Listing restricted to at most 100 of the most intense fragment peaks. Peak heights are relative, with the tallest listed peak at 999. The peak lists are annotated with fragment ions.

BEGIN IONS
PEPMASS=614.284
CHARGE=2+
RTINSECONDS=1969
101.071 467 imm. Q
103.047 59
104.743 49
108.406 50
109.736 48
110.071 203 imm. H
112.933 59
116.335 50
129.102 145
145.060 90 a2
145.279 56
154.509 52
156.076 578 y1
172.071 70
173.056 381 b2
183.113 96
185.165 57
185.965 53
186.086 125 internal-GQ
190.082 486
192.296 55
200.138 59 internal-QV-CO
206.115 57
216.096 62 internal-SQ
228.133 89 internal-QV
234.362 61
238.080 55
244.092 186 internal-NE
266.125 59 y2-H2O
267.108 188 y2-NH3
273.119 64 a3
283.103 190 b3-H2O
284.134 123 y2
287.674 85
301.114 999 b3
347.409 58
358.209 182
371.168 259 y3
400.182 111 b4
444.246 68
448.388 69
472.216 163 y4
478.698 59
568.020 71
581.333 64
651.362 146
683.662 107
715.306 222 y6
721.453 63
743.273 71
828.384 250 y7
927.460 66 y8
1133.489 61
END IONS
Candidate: DGQVINETSQH (0.99)
Mods: none | Backbone bonds with an ion: 8 of 10 | Organism: Homo sapiens | Measured neutral mass: 1226.553 Da | Residues the ladder does not order: D1-G2, N6-E7

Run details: The sample was obtained from Homo sapiens. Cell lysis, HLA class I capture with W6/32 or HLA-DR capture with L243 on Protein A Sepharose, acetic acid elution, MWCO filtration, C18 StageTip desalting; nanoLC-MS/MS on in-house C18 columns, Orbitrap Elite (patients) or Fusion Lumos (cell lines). Sample conditions: material: peripheral blood mononuclear cells; clinical group: acute myeloid leukemia; extract: HLA-bound peptides (immunoprecipitation). Digestion: none; peptides measured without protease treatment. Note that fragmentation was by HCD.